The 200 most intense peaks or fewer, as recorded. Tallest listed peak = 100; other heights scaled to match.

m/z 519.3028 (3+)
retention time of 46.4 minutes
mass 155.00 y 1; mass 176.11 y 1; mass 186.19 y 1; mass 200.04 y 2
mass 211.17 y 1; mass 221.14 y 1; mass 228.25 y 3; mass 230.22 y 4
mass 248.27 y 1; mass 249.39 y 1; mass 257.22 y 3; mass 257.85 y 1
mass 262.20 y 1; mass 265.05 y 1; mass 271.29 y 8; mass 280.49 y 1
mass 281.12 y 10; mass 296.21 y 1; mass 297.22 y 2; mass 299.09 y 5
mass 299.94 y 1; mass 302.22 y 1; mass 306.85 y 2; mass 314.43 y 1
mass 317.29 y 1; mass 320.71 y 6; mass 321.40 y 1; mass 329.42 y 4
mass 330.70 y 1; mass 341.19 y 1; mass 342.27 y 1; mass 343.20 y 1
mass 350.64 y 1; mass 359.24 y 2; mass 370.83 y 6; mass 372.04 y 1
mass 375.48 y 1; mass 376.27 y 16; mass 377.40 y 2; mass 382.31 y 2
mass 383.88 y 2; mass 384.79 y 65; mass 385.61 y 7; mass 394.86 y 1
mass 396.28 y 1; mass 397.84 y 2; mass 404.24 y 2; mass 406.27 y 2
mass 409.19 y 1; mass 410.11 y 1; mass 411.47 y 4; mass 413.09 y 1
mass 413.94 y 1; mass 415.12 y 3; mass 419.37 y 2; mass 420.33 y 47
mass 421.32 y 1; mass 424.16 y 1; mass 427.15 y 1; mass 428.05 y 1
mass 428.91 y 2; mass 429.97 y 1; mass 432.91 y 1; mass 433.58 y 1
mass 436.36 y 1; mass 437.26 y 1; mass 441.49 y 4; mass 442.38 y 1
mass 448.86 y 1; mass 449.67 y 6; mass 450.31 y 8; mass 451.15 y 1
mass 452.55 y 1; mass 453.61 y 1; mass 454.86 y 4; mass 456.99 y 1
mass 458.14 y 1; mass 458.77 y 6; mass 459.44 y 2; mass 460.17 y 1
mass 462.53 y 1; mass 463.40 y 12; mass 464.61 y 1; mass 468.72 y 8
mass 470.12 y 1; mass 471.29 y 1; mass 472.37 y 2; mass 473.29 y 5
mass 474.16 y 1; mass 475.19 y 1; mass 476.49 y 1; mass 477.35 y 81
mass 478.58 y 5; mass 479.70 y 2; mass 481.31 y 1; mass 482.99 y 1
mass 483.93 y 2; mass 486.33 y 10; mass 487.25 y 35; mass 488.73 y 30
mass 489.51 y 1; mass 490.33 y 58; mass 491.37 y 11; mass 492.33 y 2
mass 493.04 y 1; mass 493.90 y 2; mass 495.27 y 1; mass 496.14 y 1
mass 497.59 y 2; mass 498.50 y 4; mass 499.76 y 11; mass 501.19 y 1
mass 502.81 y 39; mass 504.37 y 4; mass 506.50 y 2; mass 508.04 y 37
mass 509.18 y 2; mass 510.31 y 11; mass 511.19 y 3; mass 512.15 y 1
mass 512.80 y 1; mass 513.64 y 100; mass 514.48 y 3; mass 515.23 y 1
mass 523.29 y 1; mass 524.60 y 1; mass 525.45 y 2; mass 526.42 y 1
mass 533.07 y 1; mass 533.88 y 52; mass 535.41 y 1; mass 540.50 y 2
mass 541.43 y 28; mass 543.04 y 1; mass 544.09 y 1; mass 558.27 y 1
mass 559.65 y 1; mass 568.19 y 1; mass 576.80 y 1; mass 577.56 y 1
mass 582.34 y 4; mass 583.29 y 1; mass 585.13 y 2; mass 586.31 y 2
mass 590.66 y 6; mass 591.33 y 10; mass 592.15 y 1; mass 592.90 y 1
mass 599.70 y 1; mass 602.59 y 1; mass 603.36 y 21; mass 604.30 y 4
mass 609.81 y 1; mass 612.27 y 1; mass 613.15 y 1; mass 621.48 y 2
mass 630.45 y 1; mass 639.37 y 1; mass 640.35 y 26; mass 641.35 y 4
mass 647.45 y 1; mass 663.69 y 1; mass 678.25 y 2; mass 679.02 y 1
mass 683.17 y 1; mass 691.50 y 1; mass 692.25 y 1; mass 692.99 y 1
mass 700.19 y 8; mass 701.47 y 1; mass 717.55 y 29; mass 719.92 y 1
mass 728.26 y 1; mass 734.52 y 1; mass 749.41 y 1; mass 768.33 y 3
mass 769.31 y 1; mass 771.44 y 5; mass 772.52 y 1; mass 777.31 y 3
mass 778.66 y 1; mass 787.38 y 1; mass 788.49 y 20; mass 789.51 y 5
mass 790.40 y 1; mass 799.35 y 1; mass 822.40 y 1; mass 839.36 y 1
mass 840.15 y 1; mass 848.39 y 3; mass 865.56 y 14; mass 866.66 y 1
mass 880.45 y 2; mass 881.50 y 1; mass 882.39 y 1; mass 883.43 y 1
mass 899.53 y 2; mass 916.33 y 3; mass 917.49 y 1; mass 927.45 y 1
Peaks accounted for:
mz,ion
271.29,b3^2+
320.71,b4^2+
376.27,y1 or a2
384.79,b5^2+
404.24,b2
420.33,b6^2+
458.77,y6^2+
473.29,y2-NH3
474.16,y2-NH3 iso1
477.35,b7^2+
490.33,y2
491.37,y2 iso1
508.04,y7^2+
513.64,precursor-H2O^3+
533.88,b8^2+
541.43,b3
603.36,y3
604.30,y3 iso1
640.35,b4
641.35,b4 iso1
717.55,y4
768.33,b5
769.31,b5 iso1
788.49,y5
789.51,y5 iso1
Rank 1: [+229.1629]-SSHVQANLNK[+229.1629]
Confidence: confident, 99%
Precursor error: -1.2 ppm
Intensity explained: 59%
Bond coverage: 7 of 9
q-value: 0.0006
Protein: Vesicle transport v-snare protein (PAPYR_6499, A0ABQ8UFC2)
Residues: 173-182
Neutral mass: 1554.887 Da

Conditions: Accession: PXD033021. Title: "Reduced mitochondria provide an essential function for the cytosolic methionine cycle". Source organism: Paratrimastix pyriformis. Recorded for this sample: material: cells; tmt channels: differential centrifugation subcellular fractions (LOPIT). The protein sample was treated with trypsin for digestion. Instrument: Orbitrap Fusion; fragmentation: CID. Low-resolution MS/MS; allow 0.5 m/z on fragment masses.